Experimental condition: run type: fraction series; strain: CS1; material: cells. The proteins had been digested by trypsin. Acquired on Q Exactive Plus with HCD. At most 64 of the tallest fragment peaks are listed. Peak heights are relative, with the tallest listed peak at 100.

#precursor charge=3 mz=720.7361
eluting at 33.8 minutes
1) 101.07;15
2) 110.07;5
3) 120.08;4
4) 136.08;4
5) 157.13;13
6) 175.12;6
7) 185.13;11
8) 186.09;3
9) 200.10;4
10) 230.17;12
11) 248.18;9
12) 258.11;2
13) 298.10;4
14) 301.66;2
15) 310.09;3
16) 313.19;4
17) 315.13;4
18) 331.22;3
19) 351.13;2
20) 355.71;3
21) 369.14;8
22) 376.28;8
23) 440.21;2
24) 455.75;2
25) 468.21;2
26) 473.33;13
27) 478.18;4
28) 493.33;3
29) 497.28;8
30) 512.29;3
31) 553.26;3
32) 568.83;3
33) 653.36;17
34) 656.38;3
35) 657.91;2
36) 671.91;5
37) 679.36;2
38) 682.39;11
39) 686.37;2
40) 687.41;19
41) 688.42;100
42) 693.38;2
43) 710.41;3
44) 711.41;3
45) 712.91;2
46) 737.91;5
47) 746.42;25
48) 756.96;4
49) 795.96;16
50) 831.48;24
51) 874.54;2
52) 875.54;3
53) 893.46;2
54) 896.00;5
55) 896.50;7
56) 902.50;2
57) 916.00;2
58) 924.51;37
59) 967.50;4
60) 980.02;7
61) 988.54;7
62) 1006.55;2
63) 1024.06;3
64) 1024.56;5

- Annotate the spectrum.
  175.12 = y1 +R, 497.28 = y4 +PPQ, 710.41 = y6 +GR, 355.71 = y6²⁺, 455.75 = y8²⁺ +AE, 512.29 = y9²⁺ +I, 568.83 = y10²⁺ +L, 682.39 = y12²⁺ +NL, 746.42 = y13²⁺ +Q, 795.96 = y14²⁺ +V, 831.48 = y15²⁺ +A, 896.00 = y16²⁺ +E, 924.51 = y17²⁺ +G, 988.54 = y18²⁺ +Q, 1024.06 = y19²⁺ +A, 185.13 = b2 +LA, 313.19 = b3 +Q, 693.38 = y6-NH3, 737.91 = y13-NH3²⁺, 916.00 = y17-NH3²⁺, 980.02 = y18-NH3²⁺, 553.26 = b6-NH3, 157.13 = a2, 186.09 = internal QG, 200.10 = internal AQ, 258.11 = internal GEA, 315.13 = internal QGE, 101.07 = imm Q, 896.50 = y16²⁺ 13C, 1024.56 = y19²⁺ 13C

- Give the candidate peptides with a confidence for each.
  LAQGEAVQNLLIAEGRPPQR - secure, 99%

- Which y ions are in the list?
  y1, y4, y6, y8, y9, y10, y12, y13, y14, y15, y16, y17, y18 and y19.

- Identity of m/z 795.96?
  The ion y14²⁺ gives the peak at m/z 795.96; it corresponds to the last 14 residues (VQNLLIAEGRPPQR), charge 2+.